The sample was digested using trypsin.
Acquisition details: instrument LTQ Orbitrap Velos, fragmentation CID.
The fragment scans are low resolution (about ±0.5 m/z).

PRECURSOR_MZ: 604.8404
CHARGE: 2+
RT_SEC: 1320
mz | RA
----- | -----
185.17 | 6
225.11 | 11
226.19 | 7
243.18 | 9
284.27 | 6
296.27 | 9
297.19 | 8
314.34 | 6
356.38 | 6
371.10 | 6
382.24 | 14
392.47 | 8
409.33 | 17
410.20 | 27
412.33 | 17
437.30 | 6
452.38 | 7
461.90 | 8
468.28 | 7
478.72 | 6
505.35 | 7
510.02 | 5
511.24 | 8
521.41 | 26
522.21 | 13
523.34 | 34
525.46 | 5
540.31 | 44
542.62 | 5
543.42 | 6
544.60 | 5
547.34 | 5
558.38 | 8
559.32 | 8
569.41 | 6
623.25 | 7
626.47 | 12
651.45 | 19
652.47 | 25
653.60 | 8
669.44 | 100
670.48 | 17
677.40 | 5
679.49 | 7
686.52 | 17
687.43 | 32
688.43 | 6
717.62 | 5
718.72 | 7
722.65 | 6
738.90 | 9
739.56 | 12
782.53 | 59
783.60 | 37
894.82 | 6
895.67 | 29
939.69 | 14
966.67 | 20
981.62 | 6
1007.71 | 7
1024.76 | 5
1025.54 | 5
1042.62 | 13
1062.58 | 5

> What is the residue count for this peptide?
A total of 10 residues.

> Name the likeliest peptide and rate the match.
QNALLEQQVR[Label:13C(6)15N(4)], probability 0.99

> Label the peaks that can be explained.
y1+ at 185.17 | y2+ at 284.27 | y3+ at 412.33 | y5+ at 669.44 | y6+ at 782.53 | y7+ at 895.67 | y8+ at 966.67 | b2+ at 243.18 | b3+ at 314.34 | b9+ at 1024.76 | y9-H2O+ at 1062.58 | b2-H2O+ at 225.11 | b3-H2O+ at 296.27 | b4-H2O+ at 409.33 | b4-NH3+ at 410.20 | b5-NH3+ or y4-NH3+ at 523.34 | y4+ or b5+ at 540.31 | b6-H2O+ or y5-H2O+ at 651.45 | b6-NH3+ or y5-NH3+ at 652.47 | y5+ isotope at 670.48 | y6+ isotope at 783.60

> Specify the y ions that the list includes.
y1, y2, y3, y5, y6, y7 and y8.

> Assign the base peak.
The peak at m/z 669.44 is the ion y5+, which here means the last 5 residues (EQQVR), charge 1+.

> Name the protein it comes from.
Protein max (Max, P28574), residues 91 to 100.